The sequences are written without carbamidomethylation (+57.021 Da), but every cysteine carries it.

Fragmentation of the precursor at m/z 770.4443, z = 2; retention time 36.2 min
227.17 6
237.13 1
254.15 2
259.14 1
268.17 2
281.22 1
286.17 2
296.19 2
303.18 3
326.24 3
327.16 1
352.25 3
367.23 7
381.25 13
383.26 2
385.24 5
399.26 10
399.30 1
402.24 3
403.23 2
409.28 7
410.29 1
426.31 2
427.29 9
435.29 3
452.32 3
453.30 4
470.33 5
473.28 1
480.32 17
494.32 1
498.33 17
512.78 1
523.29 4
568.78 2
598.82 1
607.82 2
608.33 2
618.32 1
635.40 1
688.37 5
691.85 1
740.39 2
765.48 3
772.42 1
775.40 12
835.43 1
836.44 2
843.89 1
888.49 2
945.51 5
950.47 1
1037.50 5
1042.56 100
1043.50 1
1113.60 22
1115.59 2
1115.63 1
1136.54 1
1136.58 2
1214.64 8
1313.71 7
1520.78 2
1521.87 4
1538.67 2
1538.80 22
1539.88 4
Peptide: LLVTAPGLSSQAVAGR
Confidence in the match: very high, 99%
Runners-up: none in contention
Chemical formula: C67H118N20O21
Calculated monoisotopic mass: 1538.8780 Da
Precursor error: -2.6 ppm
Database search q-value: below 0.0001
Protein: Aminobutyraldehyde dehydrogenase (CCNA_03278, A0A0H3CB81)
Protein positions: 201-216
Protein's organism: Caulobacter vibrioides
Observed mass: 1538.874 Da
Order taken from the database: S10-Q11, A14-R16
Fragment ions: 1042.56 y11, 1113.60 y12, 480.32 b5-H2O, 498.33 b5, 775.40 y8, 427.29 b4, 1214.64 y13, 409.28 b4-H2O, 1313.71 y14, 227.17 b2, 945.51 y10, 470.33 a5, 385.24 internal LVTA, 688.37 y7, 1539.88 p, 765.48 b8, 303.18 y3, 402.24 y4, 326.24 b3, 888.49 y9, 608.33 y13^2 iso1, 607.82 y13^2, 327.16 internal TAPG, 399.30 a4, 598.82 y13-H2O^2, 473.28 y5, 512.78 y11-H2O^2

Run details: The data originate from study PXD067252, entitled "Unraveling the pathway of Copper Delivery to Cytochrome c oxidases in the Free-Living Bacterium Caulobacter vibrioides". Organism(s): Caulobacter vibrioides NA1000. Experimental condition: strain: NA1000; material: whole cells. Digestion protease: trypsin. Spectra from timsTOF Pro.